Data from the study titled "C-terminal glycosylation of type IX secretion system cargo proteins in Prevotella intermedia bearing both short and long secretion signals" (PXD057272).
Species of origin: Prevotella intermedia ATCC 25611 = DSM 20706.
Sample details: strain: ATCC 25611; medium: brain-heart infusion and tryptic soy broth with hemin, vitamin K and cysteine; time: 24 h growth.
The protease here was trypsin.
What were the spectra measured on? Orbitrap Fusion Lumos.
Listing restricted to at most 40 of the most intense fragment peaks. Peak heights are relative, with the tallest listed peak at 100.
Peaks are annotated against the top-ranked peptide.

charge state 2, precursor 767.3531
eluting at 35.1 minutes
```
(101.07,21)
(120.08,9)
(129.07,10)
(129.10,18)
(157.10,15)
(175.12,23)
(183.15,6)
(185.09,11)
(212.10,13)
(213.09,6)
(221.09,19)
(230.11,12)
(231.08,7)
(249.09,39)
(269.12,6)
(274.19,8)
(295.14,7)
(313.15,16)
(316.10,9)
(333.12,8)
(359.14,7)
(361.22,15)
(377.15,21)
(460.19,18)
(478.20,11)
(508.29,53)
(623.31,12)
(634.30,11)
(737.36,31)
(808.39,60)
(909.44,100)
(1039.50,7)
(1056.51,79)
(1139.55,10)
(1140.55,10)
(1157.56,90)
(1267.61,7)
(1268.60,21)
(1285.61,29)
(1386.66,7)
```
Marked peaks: 101.07 = Q immonium | 120.08 = F immonium | 175.12 = y1 | 185.09 = b2-CH4SO | 212.10 = int(TQ-H2O) | 221.09 = a2 | 230.11 = int(TQ) | 231.08 = b2-H2O | 249.09 = b2 | 274.19 = y2 | 313.15 = b3-CH4SO | 359.14 = b3-H2O | 361.22 = y3 | 377.15 = b3 | 460.19 = b4-H2O | 478.20 = b4 | 508.29 = y4 | 623.31 = y5 | 634.30 = y11-H2O^2+ | 737.36 = y6 | 808.39 = y7 | 909.44 = y8 | 1056.51 = y9 | 1139.55 = y10-H2O | 1140.55 = y10-H2O isotope | 1157.56 = y10 | 1267.61 = y11-H2O | 1268.60 = y11-NH3 | 1285.61 = y11 | 1386.66 = y12
Peptide candidates: {"M[+15.9949]TQTFTANDFSVR": "99%"}
PTMs: oxidation on M1 | Theoretical neutral mass: 1532.6929 Da | Precursor mass error: -0.8 ppm | Bond coverage: 12 of 12 | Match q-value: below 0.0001 | Observed mass: 1532.692 Da | Order not shown by the fragments: none